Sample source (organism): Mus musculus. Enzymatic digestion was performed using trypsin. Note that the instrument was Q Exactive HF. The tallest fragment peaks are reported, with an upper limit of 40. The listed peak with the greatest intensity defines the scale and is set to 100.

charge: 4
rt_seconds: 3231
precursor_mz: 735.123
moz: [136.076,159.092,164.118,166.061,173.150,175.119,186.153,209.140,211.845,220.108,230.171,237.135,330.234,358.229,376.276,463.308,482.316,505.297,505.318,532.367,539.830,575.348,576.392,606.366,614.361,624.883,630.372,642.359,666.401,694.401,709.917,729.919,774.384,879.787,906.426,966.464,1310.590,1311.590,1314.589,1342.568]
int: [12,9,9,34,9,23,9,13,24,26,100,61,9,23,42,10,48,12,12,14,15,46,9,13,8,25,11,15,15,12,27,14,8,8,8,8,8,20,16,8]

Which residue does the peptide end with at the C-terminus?
K, that is, lysine.

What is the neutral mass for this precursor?
Evaluating 4 × (m/z − 1.00728) gives 2936.463 Da.

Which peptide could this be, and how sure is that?
VHTVRDEEC[+57.0215]SELSM[+15.9949]VADK[+229.1629]TEK[+229.1629]
How sure: 99%
Lower-ranked matches: none

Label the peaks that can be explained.
a2 at 209.140, tag ion at 230.171, b2 at 237.135, y1 at 376.276, y4++ at 482.316, y2 at 505.318, y5++ at 539.830, y6++ at 575.348, y3 at 606.366, y7++ at 624.883, b8 at 966.464, b11 at 1342.568

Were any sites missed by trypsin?
The count is 2, after R5 and K18.

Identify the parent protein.
Major urinary protein 17 (Mup17, B5X0G2), residues 74 to 94 (not unique: other genes encoding it, 4).

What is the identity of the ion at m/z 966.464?
The identity of the m/z 966.464 peak is b8: the first 8 residues (VHTVRDEE), charge 1+.

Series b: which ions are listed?
b2, b8 and b11.